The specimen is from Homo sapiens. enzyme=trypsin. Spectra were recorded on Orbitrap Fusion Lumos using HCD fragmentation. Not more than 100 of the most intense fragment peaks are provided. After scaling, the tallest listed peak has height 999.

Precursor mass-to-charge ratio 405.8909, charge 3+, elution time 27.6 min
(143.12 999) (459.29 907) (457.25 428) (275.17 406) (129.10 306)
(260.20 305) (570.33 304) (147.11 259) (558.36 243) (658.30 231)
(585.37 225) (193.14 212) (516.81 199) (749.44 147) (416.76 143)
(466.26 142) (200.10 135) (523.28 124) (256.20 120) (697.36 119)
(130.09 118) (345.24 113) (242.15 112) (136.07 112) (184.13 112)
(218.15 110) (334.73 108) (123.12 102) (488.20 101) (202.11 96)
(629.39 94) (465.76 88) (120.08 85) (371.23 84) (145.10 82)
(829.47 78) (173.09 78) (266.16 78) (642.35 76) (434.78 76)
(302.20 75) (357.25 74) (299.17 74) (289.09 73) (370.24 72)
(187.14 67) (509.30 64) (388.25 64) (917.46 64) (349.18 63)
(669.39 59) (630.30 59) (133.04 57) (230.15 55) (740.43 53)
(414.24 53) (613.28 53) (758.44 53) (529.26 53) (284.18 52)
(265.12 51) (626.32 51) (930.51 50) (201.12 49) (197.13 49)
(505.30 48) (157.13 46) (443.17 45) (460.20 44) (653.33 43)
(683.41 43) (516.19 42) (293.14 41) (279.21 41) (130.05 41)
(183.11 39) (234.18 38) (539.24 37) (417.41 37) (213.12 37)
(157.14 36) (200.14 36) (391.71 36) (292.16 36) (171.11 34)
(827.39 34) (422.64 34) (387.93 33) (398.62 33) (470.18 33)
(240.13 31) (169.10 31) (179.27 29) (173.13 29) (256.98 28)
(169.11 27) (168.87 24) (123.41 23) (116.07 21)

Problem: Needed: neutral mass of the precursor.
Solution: The neutral mass is 1214.651 Da, from (m/z − 1.00728) × 3.

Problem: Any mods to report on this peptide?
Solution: Yes, it carries carbamidomethylation on the N-terminus.

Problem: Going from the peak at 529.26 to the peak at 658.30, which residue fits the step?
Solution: Between the peaks lies a gap of 129.04, matching glutamate (E), for which the residue mass is 129.04.

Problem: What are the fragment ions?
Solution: 129.10: y1-18; 130.09: y1-17; 143.12: a1; 147.11: y1; 171.11: b1; 230.15: y4(2+); 260.20: y2; 299.17: VAQ internal; 370.24: y3-18; 371.23: y3-17; 388.25: y3; 414.24: b3; 459.29: y4; 488.20: KDDE internal; 523.28: y9(2+); 529.26: b4; 558.36: y5; 630.30: a5; 658.30: b5; 669.39: y6-18; 917.46: y8

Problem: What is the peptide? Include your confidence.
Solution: [Carbamidomethyl]-LKDDEVAQLK - 0.90